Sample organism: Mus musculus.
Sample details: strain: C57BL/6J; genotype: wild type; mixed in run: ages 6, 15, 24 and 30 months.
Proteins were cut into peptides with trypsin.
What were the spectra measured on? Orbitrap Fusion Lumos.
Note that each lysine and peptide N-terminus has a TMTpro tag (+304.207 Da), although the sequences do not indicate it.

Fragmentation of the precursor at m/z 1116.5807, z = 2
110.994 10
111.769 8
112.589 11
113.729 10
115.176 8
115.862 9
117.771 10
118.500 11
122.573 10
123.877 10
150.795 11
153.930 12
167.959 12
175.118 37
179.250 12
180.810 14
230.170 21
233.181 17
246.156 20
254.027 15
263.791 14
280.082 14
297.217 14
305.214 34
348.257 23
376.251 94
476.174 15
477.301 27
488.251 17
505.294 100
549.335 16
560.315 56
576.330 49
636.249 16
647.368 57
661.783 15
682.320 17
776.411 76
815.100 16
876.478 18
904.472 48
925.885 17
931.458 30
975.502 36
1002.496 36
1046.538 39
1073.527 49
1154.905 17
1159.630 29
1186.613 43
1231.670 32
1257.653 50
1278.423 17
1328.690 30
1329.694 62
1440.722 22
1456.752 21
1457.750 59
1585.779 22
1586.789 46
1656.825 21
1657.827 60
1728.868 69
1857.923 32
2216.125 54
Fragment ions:
b2 505.294
b1 376.251
b5 776.411
b4 647.368
y5 560.315
y12 1257.653
b3 576.330
y10 1073.527
b6 904.472
y11 1186.613
b8 1046.538
y1 175.118
b7 975.502
y9 1002.496
intact tag 305.214
y13 1328.690
y8 931.458
b9 1159.630
a2 477.301
a1 348.257
y15 1585.779
y16 1656.825
y14 1456.752
y2 246.156
a6 876.478
Sequences that fit:
1. AEAAEQAALAANQESNIAR, probability 99%
Modified residues: only the fixed ones
Calculated monoisotopic mass: 2231.1467 Da
Precursor mass error: +0.1 ppm
Explained intensity: 55%
From protein: Junctophilin-2 (Jph2, Q9ET78)
Position in protein: 392-410
Precursor neutral mass: 2231.147 Da